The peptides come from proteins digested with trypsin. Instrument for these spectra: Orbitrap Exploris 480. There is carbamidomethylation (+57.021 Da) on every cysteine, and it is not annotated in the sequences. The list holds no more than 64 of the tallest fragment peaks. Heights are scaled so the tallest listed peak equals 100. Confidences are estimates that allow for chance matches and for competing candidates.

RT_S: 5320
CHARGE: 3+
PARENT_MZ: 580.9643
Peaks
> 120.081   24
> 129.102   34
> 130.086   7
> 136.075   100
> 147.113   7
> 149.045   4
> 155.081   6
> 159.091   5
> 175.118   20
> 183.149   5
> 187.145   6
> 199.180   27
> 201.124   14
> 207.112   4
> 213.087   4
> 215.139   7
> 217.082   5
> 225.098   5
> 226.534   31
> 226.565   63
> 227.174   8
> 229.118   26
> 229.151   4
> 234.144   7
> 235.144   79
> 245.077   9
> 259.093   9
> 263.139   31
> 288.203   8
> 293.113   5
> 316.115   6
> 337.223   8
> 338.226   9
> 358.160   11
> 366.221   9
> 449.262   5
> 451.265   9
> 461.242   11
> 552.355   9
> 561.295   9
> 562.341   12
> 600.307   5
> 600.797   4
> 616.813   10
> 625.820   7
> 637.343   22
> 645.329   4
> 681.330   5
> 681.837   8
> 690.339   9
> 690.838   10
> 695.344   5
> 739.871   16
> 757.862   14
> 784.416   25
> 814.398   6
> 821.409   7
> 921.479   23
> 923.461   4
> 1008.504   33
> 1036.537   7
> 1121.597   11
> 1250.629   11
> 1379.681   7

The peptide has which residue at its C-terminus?
R, that is, arginine.

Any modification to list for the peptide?
No, none to report.

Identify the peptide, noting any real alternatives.
VYVEELSHFWYLR
Confidence: 99%
Lower-ranked matches: none in contention

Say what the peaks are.
F immonium	120.081
Y immonium	136.075
W immonium	159.091
y1	175.118
internal-LS	201.124
internal-SH	225.098
internal-VE	229.118
a2	235.144
internal-EE	259.093
b2	263.139
y2	288.203
internal-VEE	358.160
y3	451.265
y6²⁺	461.242
y8²⁺	561.295
y9-H2O²⁺	616.813
y9²⁺	625.820
y4	637.343
y10-H2O²⁺	681.330
y10-NH3²⁺	681.837
y10²⁺	690.339
y10²⁺ 13C	690.838
y11²⁺	739.871
y5	784.416
y12²⁺	821.409
y6	921.479
y7	1008.504
y8	1121.597
y9	1250.629
y10	1379.681

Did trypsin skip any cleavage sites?
There are none.